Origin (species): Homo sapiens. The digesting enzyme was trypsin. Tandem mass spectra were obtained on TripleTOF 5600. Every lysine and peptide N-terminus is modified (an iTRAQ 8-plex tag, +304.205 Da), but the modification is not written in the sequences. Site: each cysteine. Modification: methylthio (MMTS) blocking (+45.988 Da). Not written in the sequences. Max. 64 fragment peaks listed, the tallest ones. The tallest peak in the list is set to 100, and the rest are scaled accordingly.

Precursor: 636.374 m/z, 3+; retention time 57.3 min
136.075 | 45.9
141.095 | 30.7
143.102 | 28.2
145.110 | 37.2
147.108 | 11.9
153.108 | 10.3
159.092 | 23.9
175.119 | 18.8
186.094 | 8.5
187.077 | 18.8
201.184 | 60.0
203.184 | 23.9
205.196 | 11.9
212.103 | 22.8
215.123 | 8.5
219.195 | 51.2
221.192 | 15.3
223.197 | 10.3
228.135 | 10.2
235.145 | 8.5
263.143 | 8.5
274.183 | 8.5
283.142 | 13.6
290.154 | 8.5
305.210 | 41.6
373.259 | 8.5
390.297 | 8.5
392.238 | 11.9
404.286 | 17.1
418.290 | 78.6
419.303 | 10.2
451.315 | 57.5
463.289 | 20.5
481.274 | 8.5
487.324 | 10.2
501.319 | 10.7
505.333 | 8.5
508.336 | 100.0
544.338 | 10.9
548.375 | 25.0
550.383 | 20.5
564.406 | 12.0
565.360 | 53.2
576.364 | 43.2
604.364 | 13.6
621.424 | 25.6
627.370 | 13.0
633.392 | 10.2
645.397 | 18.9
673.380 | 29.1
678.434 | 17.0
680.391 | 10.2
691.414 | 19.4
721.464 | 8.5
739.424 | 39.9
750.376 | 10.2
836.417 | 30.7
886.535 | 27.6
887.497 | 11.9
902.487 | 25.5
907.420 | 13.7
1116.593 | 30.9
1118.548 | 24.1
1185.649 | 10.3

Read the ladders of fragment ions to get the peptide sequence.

The precursor's neutral mass is 1906.100 Da, given m/z 636.374 and charge 3+.

y fragments, read from the C-terminus, starting with one water and one proton (19.018):
y1 451.315: +432.297 = K(+304.21)
y2 508.336: +57.021 = G
y3 565.360: +57.024 = G
y4 678.434: +113.074 = L/I
From the final y ion to the full peptide (MH+): 1228.67 = a gap, left open

b series read N-terminus first; origin at a proton (1.007):
b1 392.238: +391.231 = S with the terminal +304.21
b2 463.289: +71.051 = A
b3 576.364: +113.075 = L/I
b4 739.424: +163.060 = Y
b5 902.487: +163.063 = Y
b7 1116.593: +214.106 = maybe D + V; order not shown

Given the precursor mass, the b ion at 1116.593 and the y ion at 678.434 break bonds that are 113.09 apart: L/I

Combined: SALYY{214.106}LLGGK. These steps give only the mass of each gap. L is written for L/I.

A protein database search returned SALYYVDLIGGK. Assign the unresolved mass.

VD accounts for the 214.106 gap (calc. 214.095).
Total: 1906.103 Da calculated, 1906.100 Da from the precursor.

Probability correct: 0.99
Interpreted peaks: y(1)+ +K 451.315, y(2)+ +G 508.336, y(3)+ +G 565.360, y(4)+ +I 678.434, b(1)+ +S 392.238, b(2)+ +A 463.289, b(3)+ +L 576.364, b(4)+ +Y 739.424, b(5)+ +Y 902.487, b(7)+ +VD 1116.593, a(3)+ 548.375, int(IGG) 228.135, imm Y 136.075, tag ion 305.210